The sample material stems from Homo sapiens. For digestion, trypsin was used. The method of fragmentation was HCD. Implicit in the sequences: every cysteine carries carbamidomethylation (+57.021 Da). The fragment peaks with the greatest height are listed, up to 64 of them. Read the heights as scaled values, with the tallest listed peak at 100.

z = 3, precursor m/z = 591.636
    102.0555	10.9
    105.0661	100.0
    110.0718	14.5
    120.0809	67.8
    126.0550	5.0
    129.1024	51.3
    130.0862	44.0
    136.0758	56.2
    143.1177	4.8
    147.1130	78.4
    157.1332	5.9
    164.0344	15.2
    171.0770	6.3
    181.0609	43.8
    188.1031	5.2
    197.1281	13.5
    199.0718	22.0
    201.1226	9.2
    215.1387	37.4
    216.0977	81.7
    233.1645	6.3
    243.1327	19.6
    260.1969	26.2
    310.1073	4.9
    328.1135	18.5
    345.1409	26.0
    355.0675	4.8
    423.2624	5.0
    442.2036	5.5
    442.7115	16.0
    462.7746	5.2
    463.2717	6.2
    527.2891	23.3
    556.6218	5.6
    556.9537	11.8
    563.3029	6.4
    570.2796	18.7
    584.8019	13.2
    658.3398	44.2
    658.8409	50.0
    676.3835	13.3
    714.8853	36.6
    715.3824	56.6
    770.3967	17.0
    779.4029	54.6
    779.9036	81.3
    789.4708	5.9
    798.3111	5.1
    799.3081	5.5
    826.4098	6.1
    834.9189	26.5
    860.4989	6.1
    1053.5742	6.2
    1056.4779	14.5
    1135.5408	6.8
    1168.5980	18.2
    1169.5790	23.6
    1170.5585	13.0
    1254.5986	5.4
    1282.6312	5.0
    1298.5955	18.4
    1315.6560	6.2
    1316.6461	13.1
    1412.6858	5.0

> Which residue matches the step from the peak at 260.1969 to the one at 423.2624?
Measured gap 163.0655 versus residue mass 163.0633: a match to tyrosine (Y).

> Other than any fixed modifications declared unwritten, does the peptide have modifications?
Nope.

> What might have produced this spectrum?
SQELFDEIRMTYIK, 0.99

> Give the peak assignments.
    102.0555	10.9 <Imm-E>
    105.0661	100.0 <?>
    110.0718	14.5 <?>
    120.0809	67.8 <Imm-F>
    126.0550	5.0 <?>
    129.1024	51.3 <y1-H2O>
    130.0862	44.0 <y1-NH3>
    136.0758	56.2 <Imm-Y>
    143.1177	4.8 <?>
    147.1130	78.4 <y1>
    157.1332	5.9 <?>
    164.0344	15.2 <?>
    171.0770	6.3 <?>
    181.0609	43.8 <?>
    188.1031	5.2 <a2>
    197.1281	13.5 <?>
    199.0718	22.0 <b2-NH3>
    201.1226	9.2 <?>
    215.1387	37.4 <int. EL-CO>
    216.0977	81.7 <b2>
    233.1645	6.3 <?>
    243.1327	19.6 <int. EL>
    260.1969	26.2 <y2>
    310.1073	4.9 <?>
    328.1135	18.5 <b3-NH3>
    345.1409	26.0 <b3>
    355.0675	4.8 <?>
    423.2624	5.0 <y3>
    442.2036	5.5 <?>
    442.7115	16.0 <?>
    462.7746	5.2 <y7^2>
    463.2717	6.2 <?>
    527.2891	23.3 <y8^2>
    556.6218	5.6 <?>
    556.9537	11.8 <?>
    563.3029	6.4 <?>
    570.2796	18.7 <?>
    584.8019	13.2 <y9^2>
    658.3398	44.2 <y10^2>
    658.8409	50.0 <y10^2 iso1>
    676.3835	13.3 <?>
    714.8853	36.6 <y11^2>
    715.3824	56.6 <y11^2 iso1>
    770.3967	17.0 <y12-H2O^2>
    779.4029	54.6 <y12^2>
    779.9036	81.3 <y12^2 iso1>
    789.4708	5.9 <?>
    798.3111	5.1 <?>
    799.3081	5.5 <?>
    826.4098	6.1 <?>
    834.9189	26.5 <y13-NH3^2>
    860.4989	6.1 <?>
    1053.5742	6.2 <y8>
    1056.4779	14.5 <?>
    1135.5408	6.8 <?>
    1168.5980	18.2 <y9>
    1169.5790	23.6 <?>
    1170.5585	13.0 <?>
    1254.5986	5.4 <?>
    1282.6312	5.0 <?>
    1298.5955	18.4 <?>
    1315.6560	6.2 <y10>
    1316.6461	13.1 <?>
    1412.6858	5.0 <?>

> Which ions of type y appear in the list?
y1, y2, y3, y7, y8, y9, y10, y11 and y12.